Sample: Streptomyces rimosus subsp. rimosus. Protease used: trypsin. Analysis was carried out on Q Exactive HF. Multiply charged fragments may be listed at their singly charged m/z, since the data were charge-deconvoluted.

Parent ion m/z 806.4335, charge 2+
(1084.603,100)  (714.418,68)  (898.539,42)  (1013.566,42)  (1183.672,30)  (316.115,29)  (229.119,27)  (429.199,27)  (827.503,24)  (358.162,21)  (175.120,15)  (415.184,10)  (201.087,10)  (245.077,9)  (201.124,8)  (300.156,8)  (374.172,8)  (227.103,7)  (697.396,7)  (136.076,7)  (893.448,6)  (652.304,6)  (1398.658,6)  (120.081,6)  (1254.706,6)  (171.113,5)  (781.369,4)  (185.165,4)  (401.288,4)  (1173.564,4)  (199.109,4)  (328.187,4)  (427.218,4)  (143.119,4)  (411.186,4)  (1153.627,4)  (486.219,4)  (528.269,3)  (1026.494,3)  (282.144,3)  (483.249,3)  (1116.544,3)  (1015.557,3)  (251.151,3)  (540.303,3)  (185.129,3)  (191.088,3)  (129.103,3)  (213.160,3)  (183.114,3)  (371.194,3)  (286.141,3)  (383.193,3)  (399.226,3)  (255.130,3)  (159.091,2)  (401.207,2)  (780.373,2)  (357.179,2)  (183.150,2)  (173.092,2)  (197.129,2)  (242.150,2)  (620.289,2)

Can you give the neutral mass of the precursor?
Taking the proton mass 1.00728 off the m/z and then multiplying by 2 gives 1610.852 Da.

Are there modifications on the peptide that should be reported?
No modifications to list.

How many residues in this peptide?
Peptide length = 15 residues.

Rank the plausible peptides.
LDEAVADALPSELLR - 99%

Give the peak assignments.
175.120 y1 | 401.288 y3 | 714.418 y6 | 827.503 y7 | 898.539 y8 | 1013.566 y9 | 1084.603 y10 | 1183.672 y11 | 1254.706 y12 | 229.119 b2 | 358.162 b3 | 429.199 b4 | 528.269 b5 | 697.396 y6-NH3 | 411.186 b4-H2O | 201.124 a2 | 401.207 a4 | 143.119 internal AV-CO | 171.113 internal AV | 173.092 internal EA-CO | 185.129 internal AL | 201.087 internal EA | 242.150 internal AVA | 245.077 internal DE | 282.144 internal EAV-H2O | 286.141 internal VAD | 300.156 internal EAV | 316.115 internal DEA | 357.179 internal AVAD | 371.194 internal EAVA | 415.184 internal DEAV | 427.218 internal LPSE | 540.303 internal PSELL

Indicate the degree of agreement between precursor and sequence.
Calc. m/z 806.4331, error +0.6 ppm.

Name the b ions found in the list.
b2, b3, b4 and b5.

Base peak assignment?
The peak at m/z 1084.603 is the ion y10, which here means the last 10 residues (ADALPSELLR), charge 1+.

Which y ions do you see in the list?
y1, y3, y6, y7, y8, y9, y10, y11 and y12.